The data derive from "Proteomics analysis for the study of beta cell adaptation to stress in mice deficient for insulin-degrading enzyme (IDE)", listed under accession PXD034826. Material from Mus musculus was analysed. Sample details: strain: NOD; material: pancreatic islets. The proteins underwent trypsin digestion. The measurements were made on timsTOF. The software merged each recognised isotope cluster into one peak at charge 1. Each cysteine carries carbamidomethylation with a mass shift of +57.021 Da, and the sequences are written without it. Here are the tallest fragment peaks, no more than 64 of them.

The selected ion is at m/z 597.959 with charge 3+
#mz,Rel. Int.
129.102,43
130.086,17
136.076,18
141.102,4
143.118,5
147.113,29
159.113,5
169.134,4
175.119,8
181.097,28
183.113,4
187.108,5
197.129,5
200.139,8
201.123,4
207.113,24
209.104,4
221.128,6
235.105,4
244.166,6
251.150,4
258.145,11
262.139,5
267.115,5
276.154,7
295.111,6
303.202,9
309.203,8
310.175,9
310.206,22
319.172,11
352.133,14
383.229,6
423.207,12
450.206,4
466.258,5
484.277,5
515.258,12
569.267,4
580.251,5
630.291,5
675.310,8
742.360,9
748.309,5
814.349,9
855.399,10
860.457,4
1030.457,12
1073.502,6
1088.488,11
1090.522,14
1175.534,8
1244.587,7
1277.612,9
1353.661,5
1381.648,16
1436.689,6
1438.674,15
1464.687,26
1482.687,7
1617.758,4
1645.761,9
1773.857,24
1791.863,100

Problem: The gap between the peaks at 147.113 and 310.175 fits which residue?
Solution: Observed difference: 163.062. Matching residue: tyrosine (Y). Residue mass: 163.063.

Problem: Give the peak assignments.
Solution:
- y1-H2O+, 129.102
- y1-NH3+, 130.086
- Imm-Y, 136.076
- y1+, 147.113
- a2+, 159.113
- b2+, 187.108
- y2+, 310.175
- b5+, 515.258
- b6+, 630.291
- b9+, 1030.457
- b11+, 1244.587
- y10+, 1277.612
- a12+, 1353.661
- b12+, 1381.648
- b13-H2O+, 1464.687
- b13+, 1482.687
- a14+, 1617.758
- b14+, 1645.761
- parent+, 1791.863

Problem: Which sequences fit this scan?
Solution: SVGRDDREDITHTYK - high

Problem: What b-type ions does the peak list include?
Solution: b2, b5, b6, b9, b11, b12, b13 and b14.

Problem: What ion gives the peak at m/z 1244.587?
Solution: For m/z 1244.587, the assignment is b11+: the first 11 residues (SVGRDDREDIT), charge 1+.